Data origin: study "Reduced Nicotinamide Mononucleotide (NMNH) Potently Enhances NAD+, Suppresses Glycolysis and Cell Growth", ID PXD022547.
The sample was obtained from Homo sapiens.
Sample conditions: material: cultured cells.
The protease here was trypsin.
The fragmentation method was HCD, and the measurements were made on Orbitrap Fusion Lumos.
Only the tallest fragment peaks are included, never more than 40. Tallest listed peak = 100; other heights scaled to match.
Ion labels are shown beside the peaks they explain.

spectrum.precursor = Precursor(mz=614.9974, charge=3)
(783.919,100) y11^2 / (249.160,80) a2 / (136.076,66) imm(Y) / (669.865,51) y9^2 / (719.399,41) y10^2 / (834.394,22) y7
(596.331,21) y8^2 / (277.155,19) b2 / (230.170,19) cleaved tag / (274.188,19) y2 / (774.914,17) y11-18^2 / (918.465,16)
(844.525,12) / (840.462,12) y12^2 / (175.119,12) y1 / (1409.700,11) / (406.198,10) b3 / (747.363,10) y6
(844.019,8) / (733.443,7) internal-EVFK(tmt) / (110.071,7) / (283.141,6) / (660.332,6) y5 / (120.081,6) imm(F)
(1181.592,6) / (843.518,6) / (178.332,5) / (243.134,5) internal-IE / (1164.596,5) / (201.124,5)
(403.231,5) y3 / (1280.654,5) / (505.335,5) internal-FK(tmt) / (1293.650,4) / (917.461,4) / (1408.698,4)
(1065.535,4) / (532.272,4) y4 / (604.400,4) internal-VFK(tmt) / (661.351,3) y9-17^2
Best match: YIEVFK(tmt)SSQEEVR
Conf.: 99%
Could also be: none in contention
Molecular formula: C80[13C]4H132N19[15N]O26
Error: -1.2 ppm
Species: Homo sapiens
Precursor neutral mass: 1841.970 Da
Order not shown by the fragments: none